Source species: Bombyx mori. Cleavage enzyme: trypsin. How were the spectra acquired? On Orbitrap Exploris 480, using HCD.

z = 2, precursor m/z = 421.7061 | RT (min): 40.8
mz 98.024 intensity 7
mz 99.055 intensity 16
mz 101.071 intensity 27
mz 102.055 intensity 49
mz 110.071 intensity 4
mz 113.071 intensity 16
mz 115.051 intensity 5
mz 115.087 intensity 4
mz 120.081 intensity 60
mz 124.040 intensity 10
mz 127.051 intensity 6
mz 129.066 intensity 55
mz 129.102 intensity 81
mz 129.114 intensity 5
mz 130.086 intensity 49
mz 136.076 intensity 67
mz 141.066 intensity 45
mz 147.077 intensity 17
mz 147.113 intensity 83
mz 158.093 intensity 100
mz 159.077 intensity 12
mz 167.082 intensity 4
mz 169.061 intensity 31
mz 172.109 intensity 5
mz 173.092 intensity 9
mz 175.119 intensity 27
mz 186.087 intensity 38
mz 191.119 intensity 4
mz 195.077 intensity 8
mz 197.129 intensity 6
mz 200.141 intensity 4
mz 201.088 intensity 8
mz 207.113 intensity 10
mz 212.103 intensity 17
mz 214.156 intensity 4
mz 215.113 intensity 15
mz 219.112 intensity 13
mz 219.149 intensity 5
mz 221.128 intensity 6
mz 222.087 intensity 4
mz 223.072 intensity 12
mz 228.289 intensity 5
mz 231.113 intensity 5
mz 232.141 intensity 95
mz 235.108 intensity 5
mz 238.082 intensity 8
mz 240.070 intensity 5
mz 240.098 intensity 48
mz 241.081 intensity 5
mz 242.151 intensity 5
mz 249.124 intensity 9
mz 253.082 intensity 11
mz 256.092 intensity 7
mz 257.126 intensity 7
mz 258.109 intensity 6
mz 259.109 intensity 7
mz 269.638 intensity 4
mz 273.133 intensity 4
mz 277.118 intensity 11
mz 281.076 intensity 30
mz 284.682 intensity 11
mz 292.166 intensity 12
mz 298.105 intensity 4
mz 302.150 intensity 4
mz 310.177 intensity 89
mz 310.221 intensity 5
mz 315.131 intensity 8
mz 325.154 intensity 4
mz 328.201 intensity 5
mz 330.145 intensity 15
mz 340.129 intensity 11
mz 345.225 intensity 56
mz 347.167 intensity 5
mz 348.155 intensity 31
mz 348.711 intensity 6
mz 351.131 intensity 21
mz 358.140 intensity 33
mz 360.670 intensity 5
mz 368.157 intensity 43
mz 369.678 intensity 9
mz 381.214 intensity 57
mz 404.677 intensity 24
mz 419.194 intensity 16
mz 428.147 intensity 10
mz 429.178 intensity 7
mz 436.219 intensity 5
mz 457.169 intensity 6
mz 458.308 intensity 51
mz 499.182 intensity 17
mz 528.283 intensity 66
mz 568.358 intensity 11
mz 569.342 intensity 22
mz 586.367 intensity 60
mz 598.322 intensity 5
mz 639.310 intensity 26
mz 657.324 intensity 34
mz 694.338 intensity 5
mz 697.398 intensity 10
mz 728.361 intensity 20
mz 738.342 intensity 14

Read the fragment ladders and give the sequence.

Precursor record: m/z 421.7061 | charge 2+ | neutral mass 841.398 Da.

y ions read from the C-terminal end; the starting point is water plus a proton (19.018):
y1 147.113: +128.095 = K
y2 310.177: +163.064 = Y
y3 381.214: +71.037 = A
y4 528.283: +147.069 = F
y5 657.324: +129.041 = E
y6 728.361: +71.037 = A
Subtracting the last y ion from MH+: 114.04 = N

Start at 1.007 (a proton) and follow the b series from the N-terminus:
b2 186.087: +185.080 = a mass that would fit A + N, or G + Q
b3 315.131: +129.044 = E

The matching sequence is NAEFAYK, which has a calculated mass of 841.397 Da.

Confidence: 99%
Ions assigned: 147.113 is y1; 310.177 is y2; 381.214 is y3; 528.283 is y4; 657.324 is y5; 728.361 is y6; 186.087 is b2; 315.131 is b3; 129.102 is y1-H2O; 130.086 is y1-NH3; 292.166 is y2-H2O; 639.310 is y5-H2O; 169.061 is b2-NH3; 298.105 is b3-NH3; 158.093 is a2; 330.145 is AEF-H2O internal; 348.155 is AEF internal; 419.194 is AEFA internal; 102.055 is immonium E; 120.081 is immonium F; 136.076 is immonium Y